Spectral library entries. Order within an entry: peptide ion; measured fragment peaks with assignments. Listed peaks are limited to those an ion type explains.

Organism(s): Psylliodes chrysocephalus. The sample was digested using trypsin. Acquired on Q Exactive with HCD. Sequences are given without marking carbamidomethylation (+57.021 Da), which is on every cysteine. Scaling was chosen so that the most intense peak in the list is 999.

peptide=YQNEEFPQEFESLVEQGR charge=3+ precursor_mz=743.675
173.128	67	int SL-28
175.119	72	y1
198.124	55	int PQ-28
201.124	60	int SL
226.119	474	int PQ
232.140	161	y2
244.093	138	int NE
249.124	110	int EF-28
258.108	63	int QE
275.102	66	b2-17
277.118	167	int EF
292.129	244	b2
343.169	44	y3-17
355.162	487	int PQE
360.199	321	y3
372.150	44	int QNE
373.136	204	int NEE
406.168	114	b3
471.232	53	y4-18
489.242	726	y4
502.233	175	int EFPQ
520.202	92	int NEEF
535.213	104	b4
588.311	999	y5
631.273	171	int PQEFE
646.252	43	b5-18
647.235	55	b5-17
664.259	204	b5
700.848	53	y12-18(2+)
709.850	200	y12(2+)
718.306	61	int PQEFES
788.426	828	y7
793.318	74	b6-18
794.302	172	b6-17
811.326	385	b6
899.461	86	y8-18
917.469	499	y8
1036.438	70	b8
1064.537	432	y9
1148.458	49	b9-17
1165.479	135	b9
1175.566	63	y10-18
1193.579	243	y10
1418.699	51	y12
Confidence in the match: high, 99%

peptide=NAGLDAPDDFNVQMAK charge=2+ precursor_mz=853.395
120.081	50	immonium F
129.102	161	y1-18
143.118	56	int GL-28
147.113	59	y1
158.092	211	a2
169.061	72	b2-17
171.113	58	int GL
186.088	677	b2
218.150	51	y2
226.082	58	b3-17
229.117	59	int LD
242.149	64	int AGL
243.109	530	b3
286.140	151	int GLD
328.199	76	a4
349.192	87	y3
356.192	86	b4
357.177	121	int AGLD
454.193	90	b5-17
460.222	52	y4-17
471.219	112	b5
477.249	183	y4
524.244	57	b6-18
525.230	132	b6-17
542.253	78	b6
576.314	69	y5
582.770	193	y10(2+)
589.224	62	int PDDFN
618.284	54	y11(2+)
688.288	77	int PDDFNV
690.364	90	y6
837.424	106	y7
952.457	88	y8
1067.475	80	y9
1164.536	999	y10
1235.574	249	y11
1350.598	330	y12
1520.703	76	y14
Confidence in the match: high, 99%

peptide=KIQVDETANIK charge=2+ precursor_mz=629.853
101.108	34	a1
129.102	999	y1-18
130.087	95	y1-17
147.113	240	y1
200.140	160	int QV-28
214.192	43	a2
228.133	192	int QV
242.150	30	int IQ
242.187	133	b2
260.197	118	y2
352.236	36	b3-18
370.246	48	b3
374.243	49	y3
445.275	32	y4
469.317	43	b4
500.263	79	b9(2+)
546.324	41	y5
584.343	27	b5
621.336	137	prec-17(2+)
675.369	48	y6
790.393	166	y7
885.464	48	b8
889.464	222	y8
999.506	202	b9
1000.494	156	y9-17
1017.519	340	y9
1112.600	31	b10
1130.596	196	y10
Confidence in the match: high, 99%

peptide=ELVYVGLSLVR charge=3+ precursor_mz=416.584
136.076	449	immonium Y
143.118	131	int GL-28
158.093	21	y1-17
171.113	52	int GL
173.129	203	int LS-28
175.119	260	y1
185.165	19	int LV-28
194.139	43	y3(2+)
201.123	135	int LS
213.160	39	int LV
215.139	149	a2
225.123	47	b2-18
235.144	329	int VY-28
237.656	65	y4(2+)
240.133	42	int GLS-18
243.134	177	b2
257.161	76	y2-17
258.145	15	int GLS
263.139	180	int VY
274.187	363	y2
300.192	15	int SLV
320.159	54	int YVG
324.192	130	b3-18
342.202	162	b3
376.223	15	int LVY
387.271	266	y3
456.293	40	y4-18
457.278	18	y4-17
474.303	999	y4
477.272	40	a4
487.253	118	b4-18
505.264	67	b4
576.336	14	a5
586.322	15	b5-18
587.392	109	y5
604.329	14	b5
626.399	92	y6-18
633.356	17	a6
643.341	39	b6-18
644.412	343	y6
661.356	47	b6
725.463	19	y7-18
743.477	87	y7
Confidence in the match: high, 99%